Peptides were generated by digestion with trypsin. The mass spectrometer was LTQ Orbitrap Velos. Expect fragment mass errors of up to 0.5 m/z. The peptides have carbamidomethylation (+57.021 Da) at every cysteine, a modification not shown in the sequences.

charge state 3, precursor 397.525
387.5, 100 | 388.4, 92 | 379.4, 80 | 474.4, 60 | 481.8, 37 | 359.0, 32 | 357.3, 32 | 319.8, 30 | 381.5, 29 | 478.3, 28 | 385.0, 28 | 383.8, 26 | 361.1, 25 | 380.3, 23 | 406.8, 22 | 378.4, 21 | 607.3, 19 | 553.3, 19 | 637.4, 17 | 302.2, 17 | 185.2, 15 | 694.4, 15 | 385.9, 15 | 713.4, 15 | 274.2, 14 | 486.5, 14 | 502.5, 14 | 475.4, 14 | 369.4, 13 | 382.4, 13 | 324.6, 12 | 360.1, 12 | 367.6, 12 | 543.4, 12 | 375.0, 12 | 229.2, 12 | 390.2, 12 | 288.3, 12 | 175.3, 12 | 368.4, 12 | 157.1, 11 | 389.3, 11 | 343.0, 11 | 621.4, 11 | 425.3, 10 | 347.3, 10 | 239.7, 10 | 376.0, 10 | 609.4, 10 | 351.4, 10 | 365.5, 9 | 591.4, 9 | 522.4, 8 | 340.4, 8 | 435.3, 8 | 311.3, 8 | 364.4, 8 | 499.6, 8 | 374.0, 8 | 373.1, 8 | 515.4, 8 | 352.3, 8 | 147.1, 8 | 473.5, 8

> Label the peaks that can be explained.
ion	m/z
y3	379.4
y9++	481.8
b7++	357.3
y5++	319.8
y4	478.3
y7++	383.8
y3 iso1	380.3
b8++	406.8
b6	553.3
b7	713.4
b2	229.2
y1	175.3
y1-H2O	157.1
b4	425.3
b9++	435.3

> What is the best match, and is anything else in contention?
IDPVGACVGM[+15.9949]R
Confidence: confident, 99%

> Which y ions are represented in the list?
y1, y3, y4, y5, y7 and y9.

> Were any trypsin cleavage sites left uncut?
There are none.

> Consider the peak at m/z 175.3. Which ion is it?
The annotation at m/z 175.3 is y1, which stands for the last residue (R), charge 1+.